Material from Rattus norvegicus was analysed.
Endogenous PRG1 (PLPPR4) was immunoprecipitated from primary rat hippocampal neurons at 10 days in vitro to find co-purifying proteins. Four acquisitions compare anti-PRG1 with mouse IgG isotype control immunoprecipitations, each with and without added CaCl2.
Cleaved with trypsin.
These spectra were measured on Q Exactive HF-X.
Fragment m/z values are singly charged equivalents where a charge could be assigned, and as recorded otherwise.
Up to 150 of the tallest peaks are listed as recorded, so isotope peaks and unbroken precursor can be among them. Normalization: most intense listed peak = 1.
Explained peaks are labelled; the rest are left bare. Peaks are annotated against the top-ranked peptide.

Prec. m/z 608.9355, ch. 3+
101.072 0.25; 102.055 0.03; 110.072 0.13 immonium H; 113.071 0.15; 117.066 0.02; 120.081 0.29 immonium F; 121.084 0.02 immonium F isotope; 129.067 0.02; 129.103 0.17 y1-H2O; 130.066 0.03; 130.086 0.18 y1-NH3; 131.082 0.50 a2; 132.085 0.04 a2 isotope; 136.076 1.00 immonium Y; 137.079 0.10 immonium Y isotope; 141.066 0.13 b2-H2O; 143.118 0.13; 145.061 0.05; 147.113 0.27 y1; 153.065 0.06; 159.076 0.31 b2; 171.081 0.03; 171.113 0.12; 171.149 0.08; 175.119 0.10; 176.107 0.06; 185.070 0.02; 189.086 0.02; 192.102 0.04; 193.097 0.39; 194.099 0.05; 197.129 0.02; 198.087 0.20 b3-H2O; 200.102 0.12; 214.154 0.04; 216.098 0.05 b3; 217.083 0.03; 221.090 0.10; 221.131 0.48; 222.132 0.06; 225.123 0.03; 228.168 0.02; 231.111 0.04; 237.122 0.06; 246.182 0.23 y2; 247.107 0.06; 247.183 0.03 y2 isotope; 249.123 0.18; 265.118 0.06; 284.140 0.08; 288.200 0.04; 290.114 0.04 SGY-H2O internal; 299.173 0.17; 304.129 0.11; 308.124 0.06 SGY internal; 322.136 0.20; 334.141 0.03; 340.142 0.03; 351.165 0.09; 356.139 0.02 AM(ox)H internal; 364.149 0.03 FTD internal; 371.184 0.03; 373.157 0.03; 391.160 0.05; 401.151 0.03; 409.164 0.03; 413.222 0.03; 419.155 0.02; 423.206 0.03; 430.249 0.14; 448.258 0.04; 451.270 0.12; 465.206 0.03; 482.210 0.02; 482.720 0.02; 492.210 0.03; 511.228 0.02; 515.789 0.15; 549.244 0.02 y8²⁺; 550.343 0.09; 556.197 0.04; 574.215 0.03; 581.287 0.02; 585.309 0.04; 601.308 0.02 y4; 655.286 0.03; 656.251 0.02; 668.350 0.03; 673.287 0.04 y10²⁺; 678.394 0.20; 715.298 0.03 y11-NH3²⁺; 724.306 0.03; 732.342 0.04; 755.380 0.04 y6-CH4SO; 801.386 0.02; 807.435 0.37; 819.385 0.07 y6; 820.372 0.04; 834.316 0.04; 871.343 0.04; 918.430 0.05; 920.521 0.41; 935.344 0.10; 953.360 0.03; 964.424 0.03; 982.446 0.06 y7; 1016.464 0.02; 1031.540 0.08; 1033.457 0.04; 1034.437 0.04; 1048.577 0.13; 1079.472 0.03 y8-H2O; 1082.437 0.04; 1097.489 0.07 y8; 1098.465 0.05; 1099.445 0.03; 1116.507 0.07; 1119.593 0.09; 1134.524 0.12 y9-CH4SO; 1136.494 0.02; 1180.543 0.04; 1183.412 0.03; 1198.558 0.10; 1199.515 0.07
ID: ASGYTFTDYAM(ox)HW(diox)VK
Chance of being right: 85%
PTMs: oxidation on M11 and dioxidation on W13
Calculated monoisotopic mass: 1823.7825 Da
Mass error: +1.2 ppm
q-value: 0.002
Neutral mass: 1823.785 Da
Residues whose order the peaks leave open: A1-S2, Y4-T5, F6-T7, A10-M11, H12-W13